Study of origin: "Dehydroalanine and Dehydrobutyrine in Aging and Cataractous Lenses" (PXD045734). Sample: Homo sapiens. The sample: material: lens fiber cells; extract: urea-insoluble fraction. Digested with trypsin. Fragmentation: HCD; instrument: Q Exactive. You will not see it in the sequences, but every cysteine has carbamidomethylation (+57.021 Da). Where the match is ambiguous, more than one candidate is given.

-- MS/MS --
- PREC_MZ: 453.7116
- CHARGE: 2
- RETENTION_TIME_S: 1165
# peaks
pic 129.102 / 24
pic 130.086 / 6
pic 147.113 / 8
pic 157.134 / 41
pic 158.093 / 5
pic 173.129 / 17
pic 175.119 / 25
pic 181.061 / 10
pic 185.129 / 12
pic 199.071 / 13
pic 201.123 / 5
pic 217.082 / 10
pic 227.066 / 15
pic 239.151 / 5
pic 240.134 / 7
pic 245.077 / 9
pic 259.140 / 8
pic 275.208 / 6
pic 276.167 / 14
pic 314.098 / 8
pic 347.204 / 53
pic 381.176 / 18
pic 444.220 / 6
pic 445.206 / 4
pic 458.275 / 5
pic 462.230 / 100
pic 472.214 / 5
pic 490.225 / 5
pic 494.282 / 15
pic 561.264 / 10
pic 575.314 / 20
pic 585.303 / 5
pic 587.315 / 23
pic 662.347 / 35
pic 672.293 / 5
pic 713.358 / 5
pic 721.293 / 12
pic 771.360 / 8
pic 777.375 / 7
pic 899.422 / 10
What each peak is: 175.119 (y1) | 276.167 (y2) | 347.204 (y3) | 462.230 (y4) | 575.314 (y5) | 662.347 (y6) | 777.375 (y7) | 245.077 (b2) | 158.093 (y1-NH3) | 259.140 (y2-NH3) | 444.220 (y4-H2O) | 227.066 (b2-H2O) | 314.098 (b3-H2O) | 217.082 (a2) | 173.129 (internal SL-CO) | 201.123 (internal SL)
Match: EDSLDATR (prob. 99%)
Theoretical neutral mass: 905.4090 Da
Precursor mass error: -0.4 ppm
Bond coverage: 7 of 7
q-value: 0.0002
Protein match: Phospholipid-transporting ATPase IB (ATP8A2, Q9NTI2)
Protein's organism: Homo sapiens
Precursor neutral mass: 905.409 Da
Residues whose order the peaks leave open: none